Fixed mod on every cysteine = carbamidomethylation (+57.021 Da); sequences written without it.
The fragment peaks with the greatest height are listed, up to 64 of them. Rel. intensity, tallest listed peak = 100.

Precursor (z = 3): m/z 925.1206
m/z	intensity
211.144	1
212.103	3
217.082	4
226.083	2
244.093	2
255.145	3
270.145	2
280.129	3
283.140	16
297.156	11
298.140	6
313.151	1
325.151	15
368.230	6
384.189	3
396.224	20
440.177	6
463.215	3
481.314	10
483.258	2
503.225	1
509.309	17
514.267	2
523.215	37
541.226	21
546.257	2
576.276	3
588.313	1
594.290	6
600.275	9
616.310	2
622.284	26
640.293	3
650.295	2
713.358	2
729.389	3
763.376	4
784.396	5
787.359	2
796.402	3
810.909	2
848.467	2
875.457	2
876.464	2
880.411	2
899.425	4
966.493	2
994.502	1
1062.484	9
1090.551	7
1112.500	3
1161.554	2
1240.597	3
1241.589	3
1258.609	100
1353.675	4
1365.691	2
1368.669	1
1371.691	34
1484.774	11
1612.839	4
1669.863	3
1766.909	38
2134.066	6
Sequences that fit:
1. (pyro)-QNVDTVFGYPGGAILPVYDAIHNSDK [0.99]
Formula: C126H185N31O40; Theoretical neutral mass: 2772.3395 Da; Precursor mass error: +0.2 ppm; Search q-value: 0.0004; Order not fixed by the main ion series: Q1-N2, G8-Y9, G12-A13, N23-K26
Labelled peaks:
211.144: internal-LP
212.103: internal-PGG
217.082: internal-DT
226.083: b2
283.140: internal-PGGA
297.156: a3
325.151: b3
384.189: y7-NH3++
396.224: internal-PGGAI
440.177: b4
463.215: y4
509.309: internal-PGGAIL
523.215: b5-H2O
541.226: b5
546.257: internal-PVYDA
600.275: y5
622.284: b6-H2O
640.293: b6
713.358: y6
784.396: y7
787.359: b7
899.425: y8
1062.484: y9
1161.554: y10
1240.597: y11-H2O
1241.589: y11-NH3
1258.609: y11
1353.675: y12-H2O
1371.691: y12
1484.774: y13
1612.839: y15
1669.863: y16
1766.909: y17
2134.066: y20

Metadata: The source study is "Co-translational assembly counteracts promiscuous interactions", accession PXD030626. The biological material was derived from Saccharomyces cerevisiae. Cleavage enzyme: trypsin. Instrument for these spectra: Orbitrap Fusion Lumos. Where isotope peaks gave a fragment's charge, it was converted to its singly charged m/z.